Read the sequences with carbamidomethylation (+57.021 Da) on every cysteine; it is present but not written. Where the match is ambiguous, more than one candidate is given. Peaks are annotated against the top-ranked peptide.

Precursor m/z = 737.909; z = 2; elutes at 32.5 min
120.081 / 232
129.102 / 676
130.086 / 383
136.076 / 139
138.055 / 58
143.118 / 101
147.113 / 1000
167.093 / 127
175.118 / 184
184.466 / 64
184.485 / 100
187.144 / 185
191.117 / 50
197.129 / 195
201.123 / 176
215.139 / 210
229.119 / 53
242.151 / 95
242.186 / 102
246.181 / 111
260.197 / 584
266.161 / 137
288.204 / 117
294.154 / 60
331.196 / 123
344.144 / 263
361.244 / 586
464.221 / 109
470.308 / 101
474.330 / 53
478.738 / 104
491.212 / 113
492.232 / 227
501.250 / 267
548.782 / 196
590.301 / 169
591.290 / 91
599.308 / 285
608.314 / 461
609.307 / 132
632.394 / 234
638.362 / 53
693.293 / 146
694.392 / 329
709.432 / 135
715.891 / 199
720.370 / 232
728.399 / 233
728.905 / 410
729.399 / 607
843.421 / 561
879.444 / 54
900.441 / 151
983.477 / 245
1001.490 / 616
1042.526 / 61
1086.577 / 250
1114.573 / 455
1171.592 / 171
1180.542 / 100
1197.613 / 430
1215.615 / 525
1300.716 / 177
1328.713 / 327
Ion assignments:
y1: 147.113
y2: 260.197
y3: 361.244
y4: 474.330
y6: 632.394
b4: 470.308
b6: 728.399
b7: 843.421
b8: 900.441
b9: 1001.490
b9^2: 501.250
b10: 1114.573
b11: 1215.615
b11^2: 608.314
b12: 1328.713
y1-18: 129.102
y1-17: 130.086
y2-18: 242.186
y12-18: 1300.716
b9-18: 983.477
b10-18^2: 548.782
b11-18: 1197.613
b11-18^2: 599.308
a10: 1086.577
precursor-18^2: 728.905
precursor-17^2: 729.399
internal TI-28: 187.144
internal TI-18: 197.129
internal VT: 201.123
internal TI: 215.139
Best hit: RVTIEEDGTITIK
Probability: 0.99
PTMs: none
Elemental formula: C63H111N17O23
Calculated mass: 1473.8039 Da
Intensity explained: 71%
Cleavages seen: 8 of 12
Source protein: Uncharacterized protein (PSYICH_LOCUS2143, A0A9P0CI49)
Residues: 23-35
Species: Psylliodes chrysocephalus
Residues whose order the peaks leave open: R1-I4

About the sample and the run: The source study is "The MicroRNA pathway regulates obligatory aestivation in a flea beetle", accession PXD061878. The sample was taken from Psylliodes chrysocephalus. Sample details: material: whole body, adult females (pool of 4). Protein cleavage by trypsin. Data were collected with HCD fragmentation on Q Exactive.